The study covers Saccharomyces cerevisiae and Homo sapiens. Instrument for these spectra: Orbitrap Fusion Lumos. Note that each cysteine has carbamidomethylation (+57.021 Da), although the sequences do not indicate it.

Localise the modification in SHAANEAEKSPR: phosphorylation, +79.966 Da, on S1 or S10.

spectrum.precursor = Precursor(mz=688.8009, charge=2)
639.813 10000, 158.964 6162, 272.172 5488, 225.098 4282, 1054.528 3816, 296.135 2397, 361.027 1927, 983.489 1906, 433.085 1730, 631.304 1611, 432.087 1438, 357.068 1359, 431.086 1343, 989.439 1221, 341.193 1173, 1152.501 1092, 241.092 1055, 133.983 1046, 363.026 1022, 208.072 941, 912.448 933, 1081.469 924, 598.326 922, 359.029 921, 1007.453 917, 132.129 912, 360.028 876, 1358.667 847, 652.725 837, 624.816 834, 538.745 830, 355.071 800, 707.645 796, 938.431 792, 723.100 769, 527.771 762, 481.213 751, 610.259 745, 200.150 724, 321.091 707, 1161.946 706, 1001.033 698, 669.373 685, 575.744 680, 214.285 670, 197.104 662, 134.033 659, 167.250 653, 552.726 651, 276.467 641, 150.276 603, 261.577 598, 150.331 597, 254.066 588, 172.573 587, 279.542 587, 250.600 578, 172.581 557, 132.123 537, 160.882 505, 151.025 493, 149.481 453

Result: site S10, SHAANEAEKS[Phospho]PR. Evidence: b2 at 225.098, b3 at 296.135 and y10 at 1152.501. Fits S10. Does not fit S1.

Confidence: very high
Identified fragments:
  197.104 a2
  225.098 b2
  272.172 y2
  296.135 b3
  341.193 y3-H3PO4
  481.213 b5
  527.771 y10-H3PO4 2+
  598.326 y5-H3PO4
  610.259 b6
  639.813 parent-H3PO4 2+
  669.373 y6-H3PO4
  912.448 y8-H3PO4
  938.431 b9
  983.489 y9-H3PO4
  1007.453 b10-H3PO4
  1054.528 y10-H3PO4
  1081.469 y9
  1152.501 y10